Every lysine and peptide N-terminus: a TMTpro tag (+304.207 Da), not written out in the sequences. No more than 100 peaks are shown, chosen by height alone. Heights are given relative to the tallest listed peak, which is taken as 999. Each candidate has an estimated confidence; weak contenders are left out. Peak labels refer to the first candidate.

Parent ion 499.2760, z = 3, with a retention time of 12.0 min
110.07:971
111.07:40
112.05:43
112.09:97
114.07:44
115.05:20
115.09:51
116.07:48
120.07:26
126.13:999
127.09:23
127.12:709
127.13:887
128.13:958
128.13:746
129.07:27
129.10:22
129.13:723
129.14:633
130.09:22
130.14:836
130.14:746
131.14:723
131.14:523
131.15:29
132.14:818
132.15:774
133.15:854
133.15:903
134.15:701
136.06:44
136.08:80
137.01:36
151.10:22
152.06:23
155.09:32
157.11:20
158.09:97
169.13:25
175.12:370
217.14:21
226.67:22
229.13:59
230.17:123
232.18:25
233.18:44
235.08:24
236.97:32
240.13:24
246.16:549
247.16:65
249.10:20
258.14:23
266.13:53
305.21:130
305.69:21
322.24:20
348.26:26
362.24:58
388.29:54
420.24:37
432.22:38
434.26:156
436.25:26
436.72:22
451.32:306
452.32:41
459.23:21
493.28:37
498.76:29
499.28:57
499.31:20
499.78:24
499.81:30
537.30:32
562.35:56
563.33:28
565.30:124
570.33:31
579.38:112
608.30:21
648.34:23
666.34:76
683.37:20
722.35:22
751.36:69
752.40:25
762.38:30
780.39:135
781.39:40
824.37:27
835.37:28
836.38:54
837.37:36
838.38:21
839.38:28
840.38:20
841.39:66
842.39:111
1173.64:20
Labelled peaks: 451.32 y1 +K; 579.38 y2 +Q; 434.26 b1 +E; 565.30 b2 +M; 666.34 b3 +T; 780.39 b4 +N; 459.23 b5 2+ +H; 562.35 y2-NH3; 648.34 b3-H2O; 762.38 b4-H2O; 537.30 a2; 752.40 a4; 493.28 parent-H2O 3+; 499.28 parent 3+; 110.07 immonium H; 305.21 tag ion; 126.13 reporter; 127.12 reporter; 127.13 reporter; 128.13 reporter; 128.13 reporter; 129.13 reporter; 129.14 reporter; 130.14 reporter; 130.14 reporter; 131.14 reporter; 131.14 reporter; 131.15 reporter; 132.14 reporter; 132.15 reporter; 133.15 reporter; 133.15 reporter; 134.15 reporter; 111.07 immonium H iso1; 452.32 y1 iso1; 781.39 b4 iso1
Leading candidate: EMTNHQK
Reliability: 99%
Theoretical neutral mass: 1494.8110 Da | Share of listed intensity explained: 82% | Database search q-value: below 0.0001 | Precursor neutral mass: 1494.806 Da | Residues the ladder does not order: none

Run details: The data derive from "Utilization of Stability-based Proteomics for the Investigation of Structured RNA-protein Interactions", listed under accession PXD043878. Sample origin: Homo sapiens. Recorded for this sample: strain: LNCaP; material: nuclear lysate. Peptides were produced with trypsin as the protease. Setup: Orbitrap Exploris 480, HCD.